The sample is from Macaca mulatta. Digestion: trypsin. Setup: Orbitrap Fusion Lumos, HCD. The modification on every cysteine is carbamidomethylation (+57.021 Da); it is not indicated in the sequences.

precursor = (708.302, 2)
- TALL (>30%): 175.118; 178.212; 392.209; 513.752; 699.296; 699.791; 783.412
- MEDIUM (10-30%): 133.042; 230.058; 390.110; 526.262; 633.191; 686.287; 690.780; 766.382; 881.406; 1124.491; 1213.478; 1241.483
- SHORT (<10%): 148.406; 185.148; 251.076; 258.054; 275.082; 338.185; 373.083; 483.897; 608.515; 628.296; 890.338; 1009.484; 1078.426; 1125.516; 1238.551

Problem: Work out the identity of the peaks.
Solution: 175.118 (y1+ +R), 338.185 (y2+ +Y), 526.262 (y4+ +TS), 783.412 (y6+ +TR), 392.209 (y6++), 513.752 (y8++ +QD), 628.296 (y10++ +ND), 275.082 (b2+ +CN), 390.110 (b3+ +D), 633.191 (b5+ +QD), 890.338 (b7+ +TR), 1078.426 (b9+ +TS), 1241.483 (b10+ +Y), 766.382 (y6-NH3+), 881.406 (y7-NH3+), 1009.484 (y8-NH3+), 1124.491 (y9-NH3+), 1238.551 (y10-NH3+), 258.054 (b2-NH3+), 373.083 (b3-NH3+), 133.042 (a1+), 699.296 (prec-H2O++), 699.791 (prec-NH3++)

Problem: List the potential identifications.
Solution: CNDQDTRTSYR
How sure: 0.99

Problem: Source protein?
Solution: Fibronectin (FN1, G7N8U7), residues 231 to 241.

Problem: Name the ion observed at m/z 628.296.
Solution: m/z 628.296 = y10++; the last 10 residues (NDQDTRTSYR), charge 2+.